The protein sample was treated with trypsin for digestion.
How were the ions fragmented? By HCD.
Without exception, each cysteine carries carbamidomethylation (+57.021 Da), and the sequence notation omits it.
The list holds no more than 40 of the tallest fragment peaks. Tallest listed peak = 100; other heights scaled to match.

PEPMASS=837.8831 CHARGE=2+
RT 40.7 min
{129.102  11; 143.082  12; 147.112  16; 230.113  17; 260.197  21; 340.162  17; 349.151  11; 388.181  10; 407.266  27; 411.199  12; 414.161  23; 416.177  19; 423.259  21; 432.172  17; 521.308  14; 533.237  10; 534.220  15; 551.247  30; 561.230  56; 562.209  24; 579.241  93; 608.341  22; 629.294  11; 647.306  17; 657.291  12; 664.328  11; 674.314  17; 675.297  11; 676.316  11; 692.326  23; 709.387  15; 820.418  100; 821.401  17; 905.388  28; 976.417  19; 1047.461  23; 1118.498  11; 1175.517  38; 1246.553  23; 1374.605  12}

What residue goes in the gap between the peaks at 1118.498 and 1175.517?
The two peaks differ by 57.019; this matches glycine (G), residue mass 57.021.

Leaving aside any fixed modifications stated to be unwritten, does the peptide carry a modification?
No.

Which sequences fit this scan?
SAAAGAAGAAAGGDAAEEEK
Reliability: 99%

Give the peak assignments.
147.112 [y1] | 676.316 [y6] | 905.388 [y9] | 976.417 [y10] | 1047.461 [y11] | 1118.498 [y12] | 1175.517 [y13] | 1246.553 [y14] | 1374.605 [y16] | 230.113 [b3] | 129.102 [y1-H2O] | 340.162 [b5-H2O] | 411.199 [b6-H2O]

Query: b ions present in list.
b3.

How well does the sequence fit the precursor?
Theoretical m/z 837.8819; mass error +1.4 ppm.

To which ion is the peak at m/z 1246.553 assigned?
It is y14 at m/z 1246.553: the last 14 residues (AGAAAGGDAAEEEK), charge 1+.